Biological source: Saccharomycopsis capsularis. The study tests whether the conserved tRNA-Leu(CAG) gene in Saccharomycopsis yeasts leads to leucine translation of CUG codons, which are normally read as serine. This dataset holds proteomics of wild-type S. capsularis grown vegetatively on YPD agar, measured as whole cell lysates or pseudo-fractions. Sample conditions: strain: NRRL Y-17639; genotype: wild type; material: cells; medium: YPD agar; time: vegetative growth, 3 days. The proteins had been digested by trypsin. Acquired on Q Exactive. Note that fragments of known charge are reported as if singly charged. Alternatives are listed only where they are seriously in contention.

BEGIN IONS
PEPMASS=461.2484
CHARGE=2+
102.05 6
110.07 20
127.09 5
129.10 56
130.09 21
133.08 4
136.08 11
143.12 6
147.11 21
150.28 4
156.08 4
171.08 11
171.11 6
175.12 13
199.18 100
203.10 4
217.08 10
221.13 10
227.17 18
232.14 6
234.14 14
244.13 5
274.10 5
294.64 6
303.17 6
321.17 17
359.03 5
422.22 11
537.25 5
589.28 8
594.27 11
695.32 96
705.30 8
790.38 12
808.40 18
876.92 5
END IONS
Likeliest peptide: ILTGDTSSK
Confidence in the match: 99%
PTMs: none | Chemical formula: C38H68N10O16 | Monoisotopic mass: 920.4815 Da | Share of listed intensity explained: 72% | Cleavages seen: 8 of 8 | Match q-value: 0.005 | Source protein: Heat shock protein 70 (DASC09_056250, A0AAV5QUU3) | Residues: 381-389 | Residues whose order the peaks leave open: none
Assignments:
129.10	y1-H2O
130.09	y1-NH3
147.11	y1
199.18	a2
203.10	y4-NH3++
217.08	int. DT
227.17	b2
234.14	y2
274.10	int. TGD
321.17	y3
422.22	y4
537.25	y5
594.27	y6
695.32	y7
808.40	y8